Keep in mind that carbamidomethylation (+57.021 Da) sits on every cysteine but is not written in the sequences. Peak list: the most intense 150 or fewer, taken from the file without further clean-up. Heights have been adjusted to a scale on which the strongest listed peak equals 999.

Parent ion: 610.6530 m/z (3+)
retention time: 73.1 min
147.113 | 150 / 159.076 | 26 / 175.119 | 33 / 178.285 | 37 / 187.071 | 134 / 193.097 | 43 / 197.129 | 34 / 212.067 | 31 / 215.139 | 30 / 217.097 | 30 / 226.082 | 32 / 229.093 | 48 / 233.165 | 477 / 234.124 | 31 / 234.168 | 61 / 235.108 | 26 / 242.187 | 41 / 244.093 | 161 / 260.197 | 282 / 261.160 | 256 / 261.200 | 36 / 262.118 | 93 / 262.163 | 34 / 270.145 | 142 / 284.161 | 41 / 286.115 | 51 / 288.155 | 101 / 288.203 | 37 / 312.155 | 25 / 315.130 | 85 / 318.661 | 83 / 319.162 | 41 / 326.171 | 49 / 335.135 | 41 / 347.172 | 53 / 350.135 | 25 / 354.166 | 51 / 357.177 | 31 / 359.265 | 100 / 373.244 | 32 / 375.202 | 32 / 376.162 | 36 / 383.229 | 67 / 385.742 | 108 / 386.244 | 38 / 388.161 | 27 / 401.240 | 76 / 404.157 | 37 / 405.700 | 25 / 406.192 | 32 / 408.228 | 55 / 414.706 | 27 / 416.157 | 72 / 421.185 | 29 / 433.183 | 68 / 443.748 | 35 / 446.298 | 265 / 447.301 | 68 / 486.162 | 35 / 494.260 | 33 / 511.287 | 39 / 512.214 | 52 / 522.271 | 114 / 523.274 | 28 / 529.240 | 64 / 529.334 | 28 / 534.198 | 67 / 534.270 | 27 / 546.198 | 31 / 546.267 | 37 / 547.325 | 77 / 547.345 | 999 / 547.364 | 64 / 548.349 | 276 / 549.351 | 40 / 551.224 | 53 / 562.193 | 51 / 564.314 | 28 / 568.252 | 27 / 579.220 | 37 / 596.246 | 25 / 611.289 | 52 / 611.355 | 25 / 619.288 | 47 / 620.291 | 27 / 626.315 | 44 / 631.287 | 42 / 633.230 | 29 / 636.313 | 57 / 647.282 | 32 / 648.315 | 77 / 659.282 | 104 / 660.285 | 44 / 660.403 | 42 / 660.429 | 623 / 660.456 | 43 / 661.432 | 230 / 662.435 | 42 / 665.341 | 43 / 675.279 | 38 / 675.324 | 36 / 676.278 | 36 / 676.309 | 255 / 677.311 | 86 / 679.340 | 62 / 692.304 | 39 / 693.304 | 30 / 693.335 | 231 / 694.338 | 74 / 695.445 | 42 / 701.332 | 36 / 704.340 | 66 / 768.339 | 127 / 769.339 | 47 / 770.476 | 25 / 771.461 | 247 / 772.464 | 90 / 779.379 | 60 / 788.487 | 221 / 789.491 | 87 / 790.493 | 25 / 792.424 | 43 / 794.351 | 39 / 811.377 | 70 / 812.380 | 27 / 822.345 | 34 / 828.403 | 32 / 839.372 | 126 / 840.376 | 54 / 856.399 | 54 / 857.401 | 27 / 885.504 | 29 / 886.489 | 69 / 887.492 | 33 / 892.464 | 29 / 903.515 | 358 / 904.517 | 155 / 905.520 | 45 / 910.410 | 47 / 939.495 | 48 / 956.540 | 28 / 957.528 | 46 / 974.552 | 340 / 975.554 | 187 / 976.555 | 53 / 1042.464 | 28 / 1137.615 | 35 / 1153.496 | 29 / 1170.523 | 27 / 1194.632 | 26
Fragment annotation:
- 147.113: y1
- 260.197: y2
- 359.265: y3
- 446.298: y4
- 547.345: y5
- 660.429: y6
- 788.487: y7
- 903.515: y8
- 974.552: y9
- 1137.615: y10
- 1194.632: y11
- 261.160: b2
- 408.228: b3
- 522.271: b4
- 636.313: b5
- 693.335: b6
- 856.399: b7
- 1042.464: b9
- 1170.523: b10
- 242.187: y2-H2O
- 215.139: y4-NH3(2+)
- 529.334: y5-H2O
- 770.476: y7-H2O
- 771.461: y7-NH3
- 385.742: y7-H2O(2+)
- 885.504: y8-H2O
- 886.489: y8-NH3
- 443.748: y8-NH3(2+)
- 956.540: y9-H2O
- 957.528: y9-NH3
- 619.288: b5-NH3
- 675.324: b6-H2O
- 676.309: b6-NH3
- 839.372: b7-NH3
- 910.410: b8-NH3
- 1153.496: b10-NH3
- 233.165: a2
- 665.341: a6
- 828.403: a7
- 159.076: int(AD-CO)
- 187.071: int(AD)
- 229.093: int(NN)
- 234.124: int(FN-CO)
- 235.108: int(YA)
- 244.093: int(DQ)
- 262.118: int(FN)
- 270.145: int(TSV-H2O)
- 286.115: int(NNG)
- 288.155: int(TSV)
- 315.130: int(ADQ)
- 335.135: int(NGY)
- 350.135: int(YAD)
- 357.177: int(DQI)
- 375.202: int(LFN)
- 376.162: int(FNN)
- 401.240: int(ITSV)
- 433.183: int(FNNG)
- 234.168: a2 13C
- 261.200: y2 13C
- 262.163: b2 13C
- 386.244: y7-H2O(2+) 13C
- 447.301: y4 13C
- 523.274: b4 13C
- 548.349: y5 13C
- 549.351: y5 13C2
- 620.291: b5-NH3 13C
- 661.432: y6 13C
- 662.435: y6 13C2
- 677.311: b6-NH3 13C
- 694.338: b6 13C
- 772.464: y7-NH3 13C
- 789.491: y7 13C
- 790.493: y7 13C2
- 840.376: b7-NH3 13C
- 857.401: b7 13C
- 887.492: y8-NH3 13C
- 904.517: y8 13C
- 905.520: y8 13C2
- 975.554: y9 13C
- 976.555: y9 13C2
Proposed sequence: FLFNNGYADQITSVLK
Chance of being right: 99%
Molecular formula: C85H128N20O25 | Intensity explained: 74% | From protein: Bifunctional aldehyde-alcohol dehydrogenase AdhE (adhE, P0A9Q8) | Observed mass: 1828.937 Da

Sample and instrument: Organism(s): Escherichia coli. Conditions of this sample: run type: fraction series; strain: K12; material: affinity pull-down eluate from cell lysate; genotype: SPA-tagged yacL; treatment: anti-FLAG pull-down, bait YacL; extract: sulfo-SDA crosslinked tryptic peptides, peptide size exclusion fraction; fraction: SEC fraction 09. Protease used: trypsin. Note that the instrument was Orbitrap Fusion Lumos.